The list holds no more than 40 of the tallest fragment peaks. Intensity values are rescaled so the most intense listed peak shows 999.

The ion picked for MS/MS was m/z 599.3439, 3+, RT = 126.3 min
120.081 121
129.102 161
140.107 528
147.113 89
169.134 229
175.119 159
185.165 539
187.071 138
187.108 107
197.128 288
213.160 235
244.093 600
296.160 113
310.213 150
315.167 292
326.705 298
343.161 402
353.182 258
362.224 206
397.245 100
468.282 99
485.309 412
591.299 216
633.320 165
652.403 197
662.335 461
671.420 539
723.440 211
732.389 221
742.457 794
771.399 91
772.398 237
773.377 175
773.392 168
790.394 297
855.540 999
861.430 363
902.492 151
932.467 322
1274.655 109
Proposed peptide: LVPVLSAK(+56.03)AAQASDLEK 90%
Modified residues: propionylation on K8
Chemical formula: C80H138N20O26
Calculated monoisotopic mass: 1795.0091 Da
Precursor error: +0.4 ppm
Bonds covered: 9 of 16
Precursor neutral mass: 1795.010 Da
Order taken from the database: L1-V2, V4-L5, S6-K8, S13-E16
Annotated peaks:
120.081 121 unknown
129.102 161 y1-H2O
140.107 528 unknown
147.113 89 y1
169.134 229 unknown
175.119 159 unknown
185.165 539 a2
187.071 138 unknown
187.108 107 unknown
197.128 288 unknown
213.160 235 b2
244.093 600 unknown
296.160 113 unknown
310.213 150 b3
315.167 292 unknown
326.705 298 unknown
343.161 402 unknown
353.182 258 unknown
362.224 206 unknown
397.245 100 internal PVLS
468.282 99 internal PVLSA
485.309 412 unknown
591.299 216 y5
633.320 165 unknown
652.403 197 internal PVLSAK(+56.03)
662.335 461 y6
671.420 539 unknown
723.440 211 unknown
732.389 221 unknown
742.457 794 unknown
771.399 91 unknown
772.398 237 unknown
773.377 175 unknown
773.392 168 unknown
790.394 297 y7
855.540 999 unknown
861.430 363 y8
902.492 151 unknown
932.467 322 y9
1274.655 109 y12

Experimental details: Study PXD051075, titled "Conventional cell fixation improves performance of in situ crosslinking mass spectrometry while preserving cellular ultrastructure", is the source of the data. The study's record names Escherichia coli and Homo sapiens. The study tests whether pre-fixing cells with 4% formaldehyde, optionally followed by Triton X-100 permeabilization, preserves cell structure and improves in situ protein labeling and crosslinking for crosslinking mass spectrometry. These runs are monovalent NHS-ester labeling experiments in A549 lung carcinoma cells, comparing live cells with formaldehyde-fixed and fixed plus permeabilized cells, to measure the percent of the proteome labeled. Sample conditions: strain: A549; material: cells; treatment: no fixation; dose: 1 mM labeling reagent; time: 30 min labeling; medium: Ham's F-12K with 10% FBS. The digesting enzyme was trypsin. Fragment spectra were generated by HCD and measured on Orbitrap Eclipse.